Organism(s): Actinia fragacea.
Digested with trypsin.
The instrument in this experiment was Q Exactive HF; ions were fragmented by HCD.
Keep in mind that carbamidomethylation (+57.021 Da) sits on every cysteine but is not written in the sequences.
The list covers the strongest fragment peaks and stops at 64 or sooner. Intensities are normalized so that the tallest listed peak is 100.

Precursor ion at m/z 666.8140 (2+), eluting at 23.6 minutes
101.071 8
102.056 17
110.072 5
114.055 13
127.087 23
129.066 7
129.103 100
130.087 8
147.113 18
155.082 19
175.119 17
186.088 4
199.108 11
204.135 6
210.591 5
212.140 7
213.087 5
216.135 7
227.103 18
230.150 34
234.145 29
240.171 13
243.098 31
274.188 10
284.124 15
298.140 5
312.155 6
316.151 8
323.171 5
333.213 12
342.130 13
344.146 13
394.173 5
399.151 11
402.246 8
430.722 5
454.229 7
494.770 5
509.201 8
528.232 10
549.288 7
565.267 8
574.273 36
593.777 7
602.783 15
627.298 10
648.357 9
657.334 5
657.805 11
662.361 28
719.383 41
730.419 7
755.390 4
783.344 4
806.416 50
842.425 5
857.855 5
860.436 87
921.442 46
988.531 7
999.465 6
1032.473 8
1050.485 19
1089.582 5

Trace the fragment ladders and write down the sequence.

Precursor at m/z 666.8140 and 2+, hence neutral mass 1331.613 Da.

y series read C-terminus first; origin at water plus a proton (19.018):
y1 175.119: +156.101 = R
y2 274.188: +99.069 = V
y3 402.246: +128.058 = Q
y5 662.361: +260.115 = a gap, perhaps L/I + M(+15.99), or P + Y
y6 719.383: +57.022 = G
y7 806.416: +87.033 = S
y8 921.442: +115.026 = D
y9 1050.485: +129.043 = E
What is left from the last y ion to MH+: 282.14 = a stretch of undetermined residues

b-ion ladder, read starting at the N-terminus, from a single proton (1.007):
b 129.066: +128.059 = a gap, perhaps Q, or A + G
b 186.088: +57.022 = G

Between the cleavages of b 186.088 and y 1050.485, by the precursor mass: 97.06 = P

These singly charged ions give only part of the sequence: <128.059>GPEDSG<260.115>QVR.

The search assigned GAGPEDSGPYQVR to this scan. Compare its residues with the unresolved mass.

Gap 128.059 -> GA (128.059)
Gap 260.115 -> PY (260.116)
Calculated mass 1331.611 Da; observed 1331.613 Da.

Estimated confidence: very strong, 99%
Ions assigned:
101.071 → a2+
102.056 → E immonium
129.066 → b2+
175.119 → y1+
186.088 → b3+
274.188 → y2+
284.124 → int(GPE)
342.130 → int(PED)
394.173 → b5-H2O+
399.151 → int(GPED)
402.246 → y3+
509.201 → b6-H2O+
565.267 → y10-H2O++
574.273 → y10++
593.777 → y11-H2O++
602.783 → y11++
657.805 → precursor-H2O++
662.361 → y5+
719.383 → y6+
806.416 → y7+
921.442 → y8+
1032.473 → y9-H2O+
1050.485 → y9+